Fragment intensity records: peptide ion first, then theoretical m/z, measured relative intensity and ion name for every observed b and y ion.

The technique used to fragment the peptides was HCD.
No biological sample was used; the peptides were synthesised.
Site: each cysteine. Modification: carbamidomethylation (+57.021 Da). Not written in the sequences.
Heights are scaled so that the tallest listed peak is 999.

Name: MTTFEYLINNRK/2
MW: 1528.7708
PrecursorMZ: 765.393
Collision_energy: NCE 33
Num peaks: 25
147.113 24 y1
233.095 220 b2
303.214 47 y2
334.143 110 b3
379.238 16 y6(2+)
417.257 102 y3
460.769 77 y7(2+)
481.212 32 b4
525.291 78 y8(2+)
531.300 537 y4
598.825 193 y9(2+)
610.254 66 b5
644.384 676 y5
649.349 238 y10(2+)
692.340 8 b11(2+)
699.872 137 y11(2+)
757.468 677 y6
773.317 34 b6
886.401 22 b7
920.531 999 y7
1049.574 719 y8
1196.642 385 y9
1297.690 308 y10
1383.673 14 b11
1398.738 71 y11

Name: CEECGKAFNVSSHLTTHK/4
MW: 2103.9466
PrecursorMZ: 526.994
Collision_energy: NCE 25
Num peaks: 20
147.113 350 y1
290.081 428 b2
368.709 79 y6(2+)
419.123 197 b3
455.741 111 y8(2+)
486.267 219 y4
502.875 308 b13(3+)
505.275 85 y9(2+)
509.607 211 y14(3+)
548.713 211 b9(2+)
562.296 426 y10(2+)
562.951 417 y15(3+)
599.351 218 y5
605.965 999 y16(3+)
635.831 71 y11(2+)
636.175 90 b5
648.979 207 y17(3+)
653.621 104 b17(3+)
671.349 315 y12(2+)
910.474 67 y8

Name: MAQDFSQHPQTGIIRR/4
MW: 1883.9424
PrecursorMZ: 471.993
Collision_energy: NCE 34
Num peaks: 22
175.119 219 y1
203.085 86 b2
307.708 17 y5(2+)
314.194 30 y8(3+)
331.143 18 b3
358.232 24 y6(2+)
359.881 71 y9(3+)
422.262 41 y7(2+)
431.578 55 y11(3+)
446.170 14 b4
470.788 999 y8(2+)
480.600 84 y12(3+)
518.943 67 y13(3+)
539.317 287 y9(2+)
585.308 14 y15(3+)
603.347 136 y10(2+)
614.410 16 y5
646.863 368 y11(2+)
715.457 27 y6
720.397 265 y12(2+)
777.910 387 y13(2+)
940.569 67 y8

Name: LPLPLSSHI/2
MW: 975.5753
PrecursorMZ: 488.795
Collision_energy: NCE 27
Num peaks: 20
132.102 10 y1
211.144 657 b2
269.161 57 y2
278.658 1 y5(2+)
324.228 172 b3
327.184 290 y6(2+)
356.193 30 y3
383.727 83 y7(2+)
421.281 15 b4
423.248 59 b8(2+)
432.253 376 y8(2+)
443.225 68 y4
534.365 5 b5
556.309 45 y5
621.397 2 b6
653.362 999 y6
708.429 9 b7
766.446 198 y7
845.488 17 b8
863.499 93 y8

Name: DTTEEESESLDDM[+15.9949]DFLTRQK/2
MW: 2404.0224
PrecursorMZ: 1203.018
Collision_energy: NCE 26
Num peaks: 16
532.320 208 y4
645.404 218 y5
705.257 504 b6
792.473 914 y6
850.893 236 y14(2+)
915.415 286 y15(2+)
979.936 479 y16(2+)
1008.364 293 b9
1044.457 293 y17(2+)
1054.535 764 y8
1094.981 453 y18(2+)
1145.505 999 y19(2+)
1169.562 790 y9
1284.589 644 y10
1484.705 691 y12
1613.748 207 y13